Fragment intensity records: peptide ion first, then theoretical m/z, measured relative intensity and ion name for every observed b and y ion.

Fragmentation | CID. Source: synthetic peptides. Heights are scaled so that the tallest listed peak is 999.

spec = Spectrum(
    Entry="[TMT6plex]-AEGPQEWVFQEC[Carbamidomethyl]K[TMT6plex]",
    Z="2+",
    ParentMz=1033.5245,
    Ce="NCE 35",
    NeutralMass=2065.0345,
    mz=[301.207, 376.276, 430.250, 487.271, 536.306, 584.324, 665.349, 712.383, 790.392, 793.408, 841.425, 883.424, 940.476, 1027.505, 1039.544, 1126.573, 1225.624, 1273.641, 1354.666, 1401.700, 1482.725, 1530.743, 1579.778, 1636.799, 1690.773, 1765.842],
    relInt=[80, 160, 559, 220, 500, 40, 390, 240, 20, 400, 889, 20, 999, 30, 290, 669, 719, 330, 220, 240, 40, 290, 270, 569, 100, 160],
    annotation=["b1", "y1", "b2", "b3", "y2", "b4", "y3", "b5", "y10++", "y4", "b6", "y12++", "y5", "b7", "y6", "b8", "y7", "b9", "y8", "b10", "y9", "b11", "y10", "y11", "b12", "y12"]
)

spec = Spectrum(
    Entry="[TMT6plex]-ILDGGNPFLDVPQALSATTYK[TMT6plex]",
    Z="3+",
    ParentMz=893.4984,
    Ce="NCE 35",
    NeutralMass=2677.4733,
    mz=[343.254, 376.276, 456.338, 539.339, 571.365, 628.387, 640.387, 654.872, 685.408, 704.406, 741.434, 761.919, 799.451, 812.472, 818.461, 899.504, 997.543, 1012.588, 1043.572, 1054.565, 1083.625, 1112.078, 1156.656, 1211.683, 1271.683, 1308.736, 1370.752, 1779.984],
    relInt=[49, 573, 37, 999, 37, 97, 390, 536, 37, 61, 585, 24, 463, 292, 61, 85, 24, 183, 61, 12, 49, 49, 122, 24, 158, 317, 999, 12],
    annotation=["b1", "y1", "b2", "y2", "b3", "b4", "y3", "y10++", "b5", "y11++", "y4", "y12++", "b6", "y5", "y13++", "y6", "y16++", "y7", "b8", "y18++", "y8", "y19++", "b9", "y9", "b10", "y10", "b11", "b15"]
)

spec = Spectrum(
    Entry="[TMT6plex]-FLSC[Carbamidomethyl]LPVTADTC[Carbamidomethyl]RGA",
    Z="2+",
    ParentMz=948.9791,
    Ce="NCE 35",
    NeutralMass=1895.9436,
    mz=[377.239, 463.208, 475.722, 490.323, 564.256, 577.355, 660.805, 679.283, 704.321, 737.385, 750.320, 760.863, 850.469, 851.368, 875.945, 904.455, 1046.591, 1047.489, 1147.638, 1160.573, 1218.675, 1320.604, 1333.702, 1407.635, 1434.750, 1520.720, 1594.781],
    relInt=[240, 40, 20, 240, 819, 200, 10, 100, 10, 380, 100, 40, 809, 460, 420, 270, 230, 999, 90, 160, 90, 190, 779, 370, 30, 270, 20],
    annotation=["b1", "y4", "y9++", "b2", "y5", "b3", "y12++", "y6", "y13++", "b4", "y7", "y14++", "b5", "y8", "b13++", "b14++", "b7", "y10", "b8", "y11", "b9", "y12", "b10", "y13", "b11", "y14", "b12"]
)

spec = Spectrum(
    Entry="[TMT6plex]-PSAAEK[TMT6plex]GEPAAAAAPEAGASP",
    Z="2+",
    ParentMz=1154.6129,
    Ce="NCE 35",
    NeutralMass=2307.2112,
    mz=[485.292, 556.329, 628.294, 685.372, 699.331, 734.414, 770.368, 805.451, 841.405, 954.017, 989.536, 1018.047, 1042.630, 1053.565, 1080.532, 1097.081, 1099.651, 1228.694, 1396.784, 1467.821, 1538.858, 1609.895, 1623.854, 1680.932],
    relInt=[20, 20, 130, 50, 70, 80, 150, 340, 739, 230, 300, 290, 60, 639, 60, 999, 50, 270, 60, 80, 80, 110, 20, 320],
    annotation=["b3", "b4", "y7", "b5", "y8", "b11++", "y9", "b13++", "y10", "b16++", "b17++", "b18++", "b6", "b19++", "y13", "b20++", "b7", "b8", "b10", "b11", "b12", "b13", "y16", "b14"]
)

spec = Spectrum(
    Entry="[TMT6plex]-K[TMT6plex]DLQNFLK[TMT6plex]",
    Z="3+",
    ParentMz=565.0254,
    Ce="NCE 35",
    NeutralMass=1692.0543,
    mz=[294.218, 318.718, 351.731, 375.739, 376.276, 408.273, 439.768, 472.302, 489.360, 496.311, 529.324, 553.824, 587.428, 602.858, 636.428, 659.400, 702.455, 750.471, 815.539, 878.530, 943.598, 991.614, 1106.641, 1317.793],
    relInt=[34, 11, 999, 45, 534, 182, 34, 318, 420, 57, 534, 386, 68, 272, 227, 250, 57, 182, 34, 68, 11, 182, 11, 23],
    annotation=["b1++", "y3++", "b2++", "y4++", "y1", "b3++", "y5++", "b4++", "y2", "y6++", "b5++", "y7++", "b1", "b6++", "y3", "b7++", "b2", "y4", "b3", "y5", "b4", "y6", "y7", "b7"]
)

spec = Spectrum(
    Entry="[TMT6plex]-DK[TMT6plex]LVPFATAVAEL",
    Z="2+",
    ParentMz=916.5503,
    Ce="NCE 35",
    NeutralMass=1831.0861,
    mz=[345.197, 579.868, 615.387, 665.910, 701.429, 750.963, 786.482, 815.539, 851.003, 914.608, 918.493, 1158.729, 1229.766, 1330.813, 1401.851, 1487.903, 1500.919],
    relInt=[30, 20, 90, 270, 899, 999, 490, 210, 500, 40, 30, 30, 60, 30, 30, 30, 20],
    annotation=["b1", "b6++", "b7++", "b8++", "b9++", "b10++", "b11++", "b3", "b12++", "b4", "y9", "b6", "b7", "b8", "b9", "y12", "b10"]
)

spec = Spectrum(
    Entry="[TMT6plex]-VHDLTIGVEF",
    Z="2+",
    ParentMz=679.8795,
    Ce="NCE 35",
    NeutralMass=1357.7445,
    mz=[295.129, 398.232, 451.219, 454.774, 466.298, 483.285, 515.764, 532.819, 564.303, 581.324, 597.340, 665.350, 694.409, 778.435, 795.456, 908.540, 965.562, 1064.630],
    relInt=[40, 40, 30, 40, 20, 619, 20, 360, 50, 50, 999, 40, 60, 20, 110, 190, 70, 180],
    annotation=["y2", "b5++", "y4", "b6++", "b2", "b7++", "y9++", "b8++", "y5", "b3", "b9++", "y6", "b4", "y7", "b5", "b6", "b7", "b8"]
)